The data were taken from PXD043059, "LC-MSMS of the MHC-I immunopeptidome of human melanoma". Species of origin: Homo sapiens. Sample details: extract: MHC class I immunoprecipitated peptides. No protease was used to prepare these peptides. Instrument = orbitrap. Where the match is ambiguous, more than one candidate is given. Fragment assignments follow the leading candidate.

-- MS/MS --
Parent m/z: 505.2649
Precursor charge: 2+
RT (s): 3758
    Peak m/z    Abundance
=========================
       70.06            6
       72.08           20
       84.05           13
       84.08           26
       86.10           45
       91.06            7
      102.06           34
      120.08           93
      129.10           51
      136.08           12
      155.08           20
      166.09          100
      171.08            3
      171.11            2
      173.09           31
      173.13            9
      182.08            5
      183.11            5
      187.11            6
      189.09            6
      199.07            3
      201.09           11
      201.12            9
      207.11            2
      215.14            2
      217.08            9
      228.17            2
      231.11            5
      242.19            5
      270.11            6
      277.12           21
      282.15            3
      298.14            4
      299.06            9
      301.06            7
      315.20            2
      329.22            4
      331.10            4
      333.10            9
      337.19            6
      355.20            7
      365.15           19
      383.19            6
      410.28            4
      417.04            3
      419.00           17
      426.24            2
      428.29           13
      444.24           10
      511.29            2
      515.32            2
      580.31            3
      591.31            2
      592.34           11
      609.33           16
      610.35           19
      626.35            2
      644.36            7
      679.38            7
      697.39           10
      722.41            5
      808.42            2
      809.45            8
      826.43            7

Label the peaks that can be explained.
y(1) (166.09), y(5) (609.33), y(6) (722.41), y(7) (809.45), b(2) (201.09), y(2)-H2O (277.12), y(5)-H2O (591.31), b(3)-H2O (270.11), b(4)-H2O (383.19), b(5)-H2O (511.29), b(6)-H2O (610.35), b(7)-H2O (697.39), b(8)-H2O (826.43), a(1) (102.06), a(2) (173.09), internal SL-CO (173.13), internal SL-H2O (183.11), internal VS (187.11), internal SE-CO (189.09), internal SE-H2O (199.07), internal SL (201.12), internal SE (217.08), internal KV (228.17), internal LK (242.19), internal KVS (315.20), internal SLK (329.22), internal SLKV (428.29), internal KVSE (444.24), immonium V (72.08), immonium E-H2O (84.05), immonium K-NH3 (84.08), immonium L/I (86.10), immonium F (120.08)

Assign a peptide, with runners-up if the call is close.
EASLKVSEF - 99%